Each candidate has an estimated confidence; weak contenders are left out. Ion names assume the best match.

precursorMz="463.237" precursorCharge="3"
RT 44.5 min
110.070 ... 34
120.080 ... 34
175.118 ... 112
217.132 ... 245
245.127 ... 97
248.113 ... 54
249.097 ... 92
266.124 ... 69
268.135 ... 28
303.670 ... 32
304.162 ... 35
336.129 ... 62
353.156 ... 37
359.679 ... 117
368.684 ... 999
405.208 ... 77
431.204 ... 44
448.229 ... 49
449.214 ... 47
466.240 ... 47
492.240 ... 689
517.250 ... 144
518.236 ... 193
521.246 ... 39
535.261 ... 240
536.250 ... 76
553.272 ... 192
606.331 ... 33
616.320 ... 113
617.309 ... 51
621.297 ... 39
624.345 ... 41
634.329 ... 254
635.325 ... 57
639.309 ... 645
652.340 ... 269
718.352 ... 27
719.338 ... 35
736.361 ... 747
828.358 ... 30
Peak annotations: immonium H (110.070), immonium F (120.080), y1 (175.118), int. PF-CO (217.132), int. PF (245.127), b2-H2O (248.113), b2-NH3 (249.097), b2 (266.124), b5-H2O²⁺ (268.135), y2 (304.162), b3-NH3 (336.129), b3 (353.156), y6-H2O²⁺ (359.679), y6²⁺ (368.684), y3 (405.208), b4-H2O (448.229), b4-NH3 (449.214), b4 (466.240), y4 (492.240), b5-H2O (535.261), b5-NH3 (536.250), b5 (553.272), y5-H2O (621.297), a6 (624.345), b6-H2O (634.329), y5 (639.309), b6 (652.340), y6-H2O (718.352), y6-NH3 (719.338), y6 (736.361)
Interpretation: QHSLSVPFSTER (0.99)
Mods: none
Calculated mass: 1386.6892 Da
Order not shown by the fragments: Q1-H2

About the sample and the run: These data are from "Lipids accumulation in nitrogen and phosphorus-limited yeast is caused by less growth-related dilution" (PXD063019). Species in the dataset: Yarrowia lipolytica and Rhodotorula toruloides. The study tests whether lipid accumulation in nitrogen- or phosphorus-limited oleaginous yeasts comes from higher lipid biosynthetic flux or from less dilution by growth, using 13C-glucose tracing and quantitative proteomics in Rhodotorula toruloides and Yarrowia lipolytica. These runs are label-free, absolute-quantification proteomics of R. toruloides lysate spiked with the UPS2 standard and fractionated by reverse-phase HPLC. Proteins were digested with trypsin. Fragmentation mode: HCD.